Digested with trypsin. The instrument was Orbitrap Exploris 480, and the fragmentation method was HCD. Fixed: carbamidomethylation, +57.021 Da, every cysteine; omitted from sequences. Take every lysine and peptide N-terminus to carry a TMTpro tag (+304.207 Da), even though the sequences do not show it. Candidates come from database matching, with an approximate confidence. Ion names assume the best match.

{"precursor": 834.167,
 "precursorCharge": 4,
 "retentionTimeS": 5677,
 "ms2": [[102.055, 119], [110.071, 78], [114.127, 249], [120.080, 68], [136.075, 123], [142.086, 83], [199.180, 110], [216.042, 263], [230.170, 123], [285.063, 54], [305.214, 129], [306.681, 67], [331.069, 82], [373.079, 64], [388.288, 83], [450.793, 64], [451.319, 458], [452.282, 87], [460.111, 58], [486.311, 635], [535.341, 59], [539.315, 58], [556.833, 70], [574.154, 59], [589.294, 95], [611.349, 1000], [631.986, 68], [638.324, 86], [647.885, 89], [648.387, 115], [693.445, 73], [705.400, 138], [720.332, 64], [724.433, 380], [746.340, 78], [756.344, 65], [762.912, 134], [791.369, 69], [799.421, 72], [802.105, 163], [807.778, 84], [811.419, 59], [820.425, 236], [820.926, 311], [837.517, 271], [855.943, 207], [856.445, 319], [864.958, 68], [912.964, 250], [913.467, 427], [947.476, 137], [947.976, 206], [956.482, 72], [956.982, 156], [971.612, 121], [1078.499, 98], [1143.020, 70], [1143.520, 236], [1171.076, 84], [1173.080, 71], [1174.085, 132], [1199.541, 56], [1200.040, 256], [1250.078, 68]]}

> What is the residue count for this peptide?
Number of residues: 20.

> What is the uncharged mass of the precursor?
A neutral mass of 3332.639 Da follows from (m/z − 1.00728) × 4.

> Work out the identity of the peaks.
{"451.319": "y1 +K", "611.349": "y2 +C", "724.433": "y3 +I", "837.517": "y4 +L", "452.282": "b1 +F", "539.315": "b2 +S", "971.612": "b3 +K", "486.311": "b3++", "647.885": "b6++ +PPE", "705.400": "b7++ +D", "762.912": "b8++ +D", "820.425": "b9++ +D", "855.943": "b10++ +A", "912.964": "b11++ +N", "956.482": "b12++ +S", "1199.541": "b15++ +Y(+79.97)EN", "811.419": "b9-H2O++", "947.476": "b12-H2O++", "947.976": "b12-NH3++", "331.069": "internal SY(+79.97)", "373.079": "internal Y(+79.97)E", "460.111": "internal SY(+79.97)E", "574.154": "internal NSY(+79.97)E", "102.055": "immonium E", "120.080": "immonium F", "136.075": "immonium Y", "216.042": "immonium Y(ph)", "305.214": "intact tag", "648.387": "b6++ M+1", "820.926": "b9++ M+1", "856.445": "b10++ M+1", "913.467": "b11++ M+1", "956.982": "b12++ M+1"}

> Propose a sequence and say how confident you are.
{"FSKPPEDDDANSY(+79.97)ENVLICK": "95%"}

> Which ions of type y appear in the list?
y1, y2, y3 and y4.

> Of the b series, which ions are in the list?
b1, b2, b3, b6, b7, b8, b9, b10, b11, b12 and b15.